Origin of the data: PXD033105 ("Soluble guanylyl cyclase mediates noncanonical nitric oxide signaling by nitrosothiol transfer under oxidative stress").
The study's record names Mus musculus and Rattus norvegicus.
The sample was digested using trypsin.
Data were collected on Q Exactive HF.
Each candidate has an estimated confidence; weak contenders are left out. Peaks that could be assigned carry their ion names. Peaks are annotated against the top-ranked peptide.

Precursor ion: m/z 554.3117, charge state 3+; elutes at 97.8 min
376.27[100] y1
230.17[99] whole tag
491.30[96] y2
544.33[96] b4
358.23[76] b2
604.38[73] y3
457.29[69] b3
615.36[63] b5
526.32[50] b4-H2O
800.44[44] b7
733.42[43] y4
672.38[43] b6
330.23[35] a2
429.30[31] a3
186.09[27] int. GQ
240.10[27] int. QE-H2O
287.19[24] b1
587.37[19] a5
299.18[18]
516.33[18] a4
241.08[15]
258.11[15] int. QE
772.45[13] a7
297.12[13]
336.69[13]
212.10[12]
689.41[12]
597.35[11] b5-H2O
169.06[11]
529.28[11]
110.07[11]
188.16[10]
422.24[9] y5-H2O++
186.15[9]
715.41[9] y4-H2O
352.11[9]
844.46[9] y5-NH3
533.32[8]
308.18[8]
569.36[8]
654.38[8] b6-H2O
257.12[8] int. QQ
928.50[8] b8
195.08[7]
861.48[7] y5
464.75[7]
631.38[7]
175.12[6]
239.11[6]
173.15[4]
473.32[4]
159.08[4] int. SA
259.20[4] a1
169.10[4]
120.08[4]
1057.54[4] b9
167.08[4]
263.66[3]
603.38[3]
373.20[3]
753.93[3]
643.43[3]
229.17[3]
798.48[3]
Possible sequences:
* (+229.16)-GAVSAGQQELDK(+229.16) (0.99)
Molecular formula: C65[13C]8H123N17[15N]2O24; Calculated mass: 1659.9197 Da; Precursor error: -3.9 ppm; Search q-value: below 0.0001; Residues the ladder does not order: none